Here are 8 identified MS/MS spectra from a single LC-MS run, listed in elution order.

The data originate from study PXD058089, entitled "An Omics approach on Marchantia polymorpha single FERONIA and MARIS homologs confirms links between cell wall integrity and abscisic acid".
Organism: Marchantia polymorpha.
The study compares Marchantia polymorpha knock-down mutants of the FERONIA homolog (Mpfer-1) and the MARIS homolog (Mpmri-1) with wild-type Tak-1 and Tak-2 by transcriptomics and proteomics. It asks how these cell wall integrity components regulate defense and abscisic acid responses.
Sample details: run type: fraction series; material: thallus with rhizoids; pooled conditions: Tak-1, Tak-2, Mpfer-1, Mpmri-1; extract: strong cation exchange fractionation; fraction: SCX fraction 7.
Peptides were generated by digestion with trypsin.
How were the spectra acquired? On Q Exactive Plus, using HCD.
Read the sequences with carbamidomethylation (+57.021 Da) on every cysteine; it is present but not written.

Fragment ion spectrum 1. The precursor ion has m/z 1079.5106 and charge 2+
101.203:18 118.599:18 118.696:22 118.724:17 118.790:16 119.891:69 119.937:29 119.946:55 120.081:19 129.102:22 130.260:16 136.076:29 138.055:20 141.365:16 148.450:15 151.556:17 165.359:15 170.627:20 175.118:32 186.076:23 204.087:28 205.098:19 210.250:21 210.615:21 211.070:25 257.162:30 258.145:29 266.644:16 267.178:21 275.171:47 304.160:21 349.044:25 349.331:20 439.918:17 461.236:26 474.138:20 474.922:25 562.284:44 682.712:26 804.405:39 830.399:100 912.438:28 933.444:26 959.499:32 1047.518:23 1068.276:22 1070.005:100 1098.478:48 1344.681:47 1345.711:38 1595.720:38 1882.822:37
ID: GFESESFSARPISAETGEQK at M+1 (prob. 0.90)
Annotation:
101.203 18 ?
118.599 18 ?
118.696 22 ?
118.724 17 ?
118.790 16 ?
119.891 69 ?
119.937 29 ?
119.946 55 ?
120.081 19 immonium F
129.102 22 y1-H2O
130.260 16 ?
136.076 29 ?
138.055 20 ?
141.365 16 ?
148.450 15 ?
151.556 17 ?
165.359 15 ?
170.627 20 ?
175.118 32 ?
186.076 23 ?
204.087 28 ?
205.098 19 b2
210.250 21 ?
210.615 21 ?
211.070 25 ?
257.162 30 y2-H2O
258.145 29 y2-NH3
266.644 16 ?
267.178 21 ?
275.171 47 y2
304.160 21 ?
349.044 25 ?
349.331 20 ?
439.918 17 ?
461.236 26 y4
474.138 20 ?
474.922 25 ?
562.284 44 y5
682.712 26 ?
804.405 39 y15^2
830.399 100 ?
912.438 28 y17^2
933.444 26 ?
959.499 32 ?
1047.518 23 ?
1068.276 22 ?
1070.005 100 p-H2O^2
1098.478 48 b10
1344.681 47 ?
1345.711 38 ?
1595.720 38 b15
1882.822 37 b18

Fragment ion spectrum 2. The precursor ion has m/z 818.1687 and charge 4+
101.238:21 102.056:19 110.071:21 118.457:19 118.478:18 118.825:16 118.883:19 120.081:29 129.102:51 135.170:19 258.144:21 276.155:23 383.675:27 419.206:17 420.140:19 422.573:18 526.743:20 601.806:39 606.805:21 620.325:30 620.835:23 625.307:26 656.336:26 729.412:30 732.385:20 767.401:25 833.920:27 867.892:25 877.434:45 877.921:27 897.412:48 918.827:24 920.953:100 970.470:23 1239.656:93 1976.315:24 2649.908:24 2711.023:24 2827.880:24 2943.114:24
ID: EKFASVPSGGGGGVVVSSGGGGGAAPAAAEAPKVEEK at M+1 (prob. 0.90)
Annotation:
101.238 21 ?
102.056 19 a1
110.071 21 ?
118.457 19 ?
118.478 18 ?
118.825 16 ?
118.883 19 ?
120.081 29 immonium F
129.102 51 y1-H2O
135.170 19 ?
258.144 21 b2
276.155 23 y2
383.675 27 ?
419.206 17 ?
420.140 19 ?
422.573 18 ?
526.743 20 ?
601.806 39 ?
606.805 21 b14-H2O^2
620.325 30 y12^2
620.835 23 ?
625.307 26 ?
656.336 26 b15-H2O^2
729.412 30 y6
732.385 20 y25^3
767.401 25 ?
833.920 27 y19^2
867.892 25 ?
877.434 45 y20^2
877.921 27 ?
897.412 48 ?
918.827 24 ?
920.953 100 y21^2
970.470 23 ?
1239.656 93 y12
1976.315 24 ?
2649.908 24 ?
2711.023 24 ?
2827.880 24 ?
2943.114 24 ?

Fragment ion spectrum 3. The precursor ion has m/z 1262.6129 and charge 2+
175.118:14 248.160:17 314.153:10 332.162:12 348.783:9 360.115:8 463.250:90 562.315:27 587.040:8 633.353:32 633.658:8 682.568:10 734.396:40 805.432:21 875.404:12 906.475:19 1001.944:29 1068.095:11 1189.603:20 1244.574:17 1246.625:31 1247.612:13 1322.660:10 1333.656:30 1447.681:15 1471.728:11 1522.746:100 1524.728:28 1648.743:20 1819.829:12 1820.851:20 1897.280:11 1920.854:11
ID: LMSLSATGNSNNSGPWTATAVSQTK at M+1 (prob. 0.99)
Annotation:
175.118 14 ?
248.160 17 y2
314.153 10 b3-H2O
332.162 12 b3
348.783 9 ?
360.115 8 ?
463.250 90 y4
562.315 27 y5
587.040 8 ?
633.353 32 y6
633.658 8 ?
682.568 10 ?
734.396 40 y7
805.432 21 y8
875.404 12 b9
906.475 19 y9
1001.944 29 ?
1068.095 11 ?
1189.603 20 y11
1244.574 17 ?
1246.625 31 y12
1247.612 13 ?
1322.660 10 ?
1333.656 30 y13
1447.681 15 y14
1471.728 11 ?
1522.746 100 ?
1524.728 28 ?
1648.743 20 y16
1819.829 12 y18
1820.851 20 ?
1897.280 11 ?
1920.854 11 y19

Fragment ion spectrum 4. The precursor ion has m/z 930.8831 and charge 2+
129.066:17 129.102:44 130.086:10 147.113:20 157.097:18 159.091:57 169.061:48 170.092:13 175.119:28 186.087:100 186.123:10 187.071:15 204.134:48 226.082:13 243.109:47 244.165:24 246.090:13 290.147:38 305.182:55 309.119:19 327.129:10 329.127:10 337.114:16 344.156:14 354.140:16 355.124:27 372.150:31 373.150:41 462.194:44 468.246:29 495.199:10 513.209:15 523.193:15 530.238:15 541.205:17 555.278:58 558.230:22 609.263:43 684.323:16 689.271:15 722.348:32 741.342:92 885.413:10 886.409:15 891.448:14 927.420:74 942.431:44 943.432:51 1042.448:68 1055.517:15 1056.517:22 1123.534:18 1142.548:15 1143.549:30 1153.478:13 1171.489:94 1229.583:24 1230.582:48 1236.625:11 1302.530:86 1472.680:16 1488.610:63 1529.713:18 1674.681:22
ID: GQGEWMEDWGESYTGK at M+1 (prob. 0.99)
Annotation:
129.066 17 ?
129.102 44 y1-H2O
130.086 10 y1-NH3
147.113 20 y1
157.097 18 ?
159.091 57 immonium W
169.061 48 b2-NH3
170.092 13 ?
175.119 28 ?
186.087 100 b2
186.123 10 y2-H2O
187.071 15 int GE
204.134 48 y2
226.082 13 b3-NH3
243.109 47 b3
244.165 24 ?
246.090 13 ?
290.147 38 ?
305.182 55 y3
309.119 19 ?
327.129 10 ?
329.127 10 ?
337.114 16 ?
344.156 14 a4
354.140 16 b4-H2O
355.124 27 b4-NH3
372.150 31 b4
373.150 41 int GEW
462.194 44 ?
468.246 29 y4
495.199 10 ?
513.209 15 y9-NH3^2
523.193 15 ?
530.238 15 a5
541.205 17 b5-NH3
555.278 58 y5
558.230 22 b5
609.263 43 ?
684.323 16 y6
689.271 15 b6
722.348 32 ?
741.342 92 y7
885.413 10 ?
886.409 15 ?
891.448 14 ?
927.420 74 y8
942.431 44 ?
943.432 51 ?
1042.448 68 y9
1055.517 15 ?
1056.517 22 ?
1123.534 18 ?
1142.548 15 ?
1143.549 30 ?
1153.478 13 y10-H2O
1171.489 94 y10
1229.583 24 ?
1230.582 48 ?
1236.625 11 ?
1302.530 86 y11
1472.680 16 ?
1488.610 63 y12
1529.713 18 ?
1674.681 22 y14

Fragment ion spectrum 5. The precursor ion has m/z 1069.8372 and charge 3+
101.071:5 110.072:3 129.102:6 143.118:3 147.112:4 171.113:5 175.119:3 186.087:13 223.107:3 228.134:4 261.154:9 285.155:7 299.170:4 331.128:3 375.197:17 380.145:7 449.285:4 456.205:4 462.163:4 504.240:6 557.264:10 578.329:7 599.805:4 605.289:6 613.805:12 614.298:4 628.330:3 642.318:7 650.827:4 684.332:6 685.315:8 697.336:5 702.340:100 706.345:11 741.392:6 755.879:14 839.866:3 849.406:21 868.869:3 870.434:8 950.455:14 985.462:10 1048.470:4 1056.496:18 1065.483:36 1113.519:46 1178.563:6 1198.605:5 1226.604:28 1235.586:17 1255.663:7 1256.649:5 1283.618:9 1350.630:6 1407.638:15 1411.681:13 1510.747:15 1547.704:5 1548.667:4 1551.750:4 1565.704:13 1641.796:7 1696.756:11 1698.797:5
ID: VLVHEYEDAGIGQVMGTGDGIDTFPTENGGK at M+1 (prob. 0.99)
Annotation:
101.071 5 immonium Q
110.072 3 immonium H
129.102 6 y1-H2O
143.118 3 int GI-CO
147.112 4 y1
171.113 5 int GI
175.119 3 ?
186.087 13 int GQ
223.107 3 ?
228.134 4 int QV
261.154 9 y3
285.155 7 int GQV
299.170 4 int IGQ
331.128 3 ?
375.197 17 y4
380.145 7 ?
449.285 4 b4
456.205 4 ?
462.163 4 ?
504.240 6 y5
557.264 10 b10^2
578.329 7 b5
599.805 4 ?
605.289 6 y6
613.805 12 b11^2
614.298 4 ?
628.330 3 ?
642.318 7 b12^2
650.827 4 ?
684.332 6 y7-H2O
685.315 8 y7-NH3
697.336 5 b13-H2O^2
702.340 100 y7
706.345 11 b13^2
741.392 6 b6
755.879 14 b14^2
839.866 3 y17-H2O^2
849.406 21 y8
868.869 3 ?
870.434 8 b7
950.455 14 y9
985.462 10 b8
1048.470 4 ?
1056.496 18 b9
1065.483 36 y10
1113.519 46 b10
1178.563 6 y11
1198.605 5 a11
1226.604 28 b11
1235.586 17 y12
1255.663 7 ?
1256.649 5 ?
1283.618 9 b12
1350.630 6 ?
1407.638 15 y14
1411.681 13 b13
1510.747 15 b14
1547.704 5 y16-H2O
1548.667 4 y16-NH3
1551.750 4 ?
1565.704 13 y16
1641.796 7 b15
1696.756 11 y17
1698.797 5 b16

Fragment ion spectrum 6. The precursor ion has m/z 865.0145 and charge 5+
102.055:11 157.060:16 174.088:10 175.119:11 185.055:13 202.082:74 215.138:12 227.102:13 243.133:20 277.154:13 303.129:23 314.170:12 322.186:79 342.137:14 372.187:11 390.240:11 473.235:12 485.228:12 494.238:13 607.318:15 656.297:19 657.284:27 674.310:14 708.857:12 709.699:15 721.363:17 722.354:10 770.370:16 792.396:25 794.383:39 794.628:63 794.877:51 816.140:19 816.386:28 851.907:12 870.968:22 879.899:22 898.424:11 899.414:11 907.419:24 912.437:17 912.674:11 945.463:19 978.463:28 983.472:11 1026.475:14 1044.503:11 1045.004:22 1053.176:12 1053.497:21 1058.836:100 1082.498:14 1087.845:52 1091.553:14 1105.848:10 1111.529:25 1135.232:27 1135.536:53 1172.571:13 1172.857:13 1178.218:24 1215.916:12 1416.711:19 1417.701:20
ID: SNTGSNILEAASPEDAYNDKDDRDPVKPEVLADANGLDFR at M+2 (prob. 0.95)
Annotation:
102.055 11 immonium E
157.060 16 ?
174.088 10 a2
175.119 11 y1
185.055 13 b2-NH3
202.082 74 b2
215.138 12 int LE-CO
227.102 13 int PE
243.133 20 int LE
277.154 13 ?
303.129 23 b3
314.170 12 int LEA
322.186 79 y2
342.137 14 b4-H2O
372.187 11 int GSNI
390.240 11 ?
473.235 12 ?
485.228 12 ?
494.238 13 ?
607.318 15 y5
656.297 19 b7-H2O
657.284 27 b7-NH3
674.310 14 b7
708.857 12 y13^2
709.699 15 y19^3
721.363 17 y6
722.354 10 ?
770.370 16 b8-NH3
792.396 25 y7
794.383 39 ?
794.628 63 ?
794.877 51 ?
816.140 19 ?
816.386 28 ?
851.907 12 ?
870.968 22 y16^2
879.899 22 ?
898.424 11 b9-H2O
899.414 11 b9-NH3
907.419 24 y8
912.437 17 ?
912.674 11 ?
945.463 19 ?
978.463 28 y9
983.472 11 y26^3
1026.475 14 y27^3
1044.503 11 ?
1045.004 22 ?
1053.176 12 ?
1053.497 21 ?
1058.836 100 y28^3
1082.498 14 ?
1087.845 52 y29^3
1091.553 14 y10
1105.848 10 ?
1111.529 25 y30^3
1135.232 27 ?
1135.536 53 ?
1172.571 13 ?
1172.857 13 ?
1178.218 24 y32^3
1215.916 12 y33^3
1416.711 19 y13
1417.701 20 ?

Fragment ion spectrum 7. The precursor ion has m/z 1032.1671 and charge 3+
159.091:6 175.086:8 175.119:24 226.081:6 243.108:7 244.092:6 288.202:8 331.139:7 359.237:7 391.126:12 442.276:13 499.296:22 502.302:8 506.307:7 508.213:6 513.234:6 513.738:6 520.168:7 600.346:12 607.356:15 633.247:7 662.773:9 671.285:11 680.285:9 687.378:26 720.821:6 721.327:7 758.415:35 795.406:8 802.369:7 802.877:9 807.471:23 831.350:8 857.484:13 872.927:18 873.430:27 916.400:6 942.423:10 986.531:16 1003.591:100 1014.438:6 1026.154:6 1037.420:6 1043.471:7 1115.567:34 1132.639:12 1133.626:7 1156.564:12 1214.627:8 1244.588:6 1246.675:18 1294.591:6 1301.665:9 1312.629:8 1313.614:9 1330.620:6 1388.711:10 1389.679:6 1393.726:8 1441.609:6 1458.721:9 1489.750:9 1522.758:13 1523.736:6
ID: QNNSVDNKDNETVIEM[+15.9949]NEPVSLTFALR at M+1 (prob. 0.98)
Annotation:
159.091 6 ?
175.086 8 ?
175.119 24 y1
226.081 6 b2-NH3
243.108 7 b2
244.092 6 int NE
288.202 8 y2
331.139 7 ?
359.237 7 y3
391.126 12 int EM[+15.9949]N
442.276 13 ?
499.296 22 ?
502.302 8 y9^2
506.307 7 y4
508.213 6 ?
513.234 6 ?
513.738 6 ?
520.168 7 int EM[+15.9949]NE
600.346 12 ?
607.356 15 y5
633.247 7 ?
662.773 9 ?
671.285 11 b12-H2O^2
680.285 9 b12^2
687.378 26 ?
720.821 6 b13-H2O^2
721.327 7 b13-H2O^2 13C
758.415 35 ?
795.406 8 ?
802.369 7 ?
802.877 9 ?
807.471 23 y7
831.350 8 ?
857.484 13 ?
872.927 18 ?
873.430 27 ?
916.400 6 ?
942.423 10 ?
986.531 16 ?
1003.591 100 y9
1014.438 6 ?
1026.154 6 p-NH3^3
1037.420 6 b18-NH3^2
1043.471 7 ?
1115.567 34 ?
1132.639 12 y10
1133.626 7 ?
1156.564 12 ?
1214.627 8 ?
1244.588 6 ?
1246.675 18 y11
1294.591 6 b23^2
1301.665 9 ?
1312.629 8 ?
1313.614 9 ?
1330.620 6 ?
1388.711 10 ?
1389.679 6 ?
1393.726 8 y12
1441.609 6 b13-NH3
1458.721 9 ?
1489.750 9 ?
1522.758 13 y13
1523.736 6 ?

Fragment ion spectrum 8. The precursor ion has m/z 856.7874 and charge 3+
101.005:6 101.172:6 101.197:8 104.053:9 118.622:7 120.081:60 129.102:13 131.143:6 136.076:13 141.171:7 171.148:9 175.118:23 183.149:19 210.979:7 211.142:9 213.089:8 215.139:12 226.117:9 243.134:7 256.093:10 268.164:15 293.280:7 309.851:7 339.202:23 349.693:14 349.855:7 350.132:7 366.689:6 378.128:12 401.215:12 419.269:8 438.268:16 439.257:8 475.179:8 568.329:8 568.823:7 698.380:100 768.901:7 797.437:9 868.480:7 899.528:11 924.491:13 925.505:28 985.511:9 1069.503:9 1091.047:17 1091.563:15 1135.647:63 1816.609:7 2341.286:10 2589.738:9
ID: DDFPILDGLTMTIPLGAVPTVPER at M+1 (prob. 0.90)
Annotation:
101.005 6 ?
101.172 6 ?
101.197 8 ?
104.053 9 immonium M
118.622 7 ?
120.081 60 immonium F
129.102 13 ?
131.143 6 ?
136.076 13 ?
141.171 7 ?
171.148 9 ?
175.118 23 y1
183.149 19 int PI-CO
210.979 7 ?
211.142 9 int PI
213.089 8 ?
215.139 12 int LT
226.117 9 ?
243.134 7 ?
256.093 10 ?
268.164 15 int PLG
293.280 7 ?
309.851 7 ?
339.202 23 int PLGA
349.693 14 y6^2
349.855 7 ?
350.132 7 a3
366.689 6 ?
378.128 12 b3
401.215 12 y3
419.269 8 ?
438.268 16 int PLGAV
439.257 8 ?
475.179 8 b4
568.329 8 y11^2
568.823 7 ?
698.380 100 y6
768.901 7 ?
797.437 9 ?
868.480 7 y8
899.528 11 ?
924.491 13 ?
925.505 28 y9
985.511 9 ?
1069.503 9 ?
1091.047 17 ?
1091.563 15 ?
1135.647 63 y11
1816.609 7 ?
2341.286 10 ?
2589.738 9 ?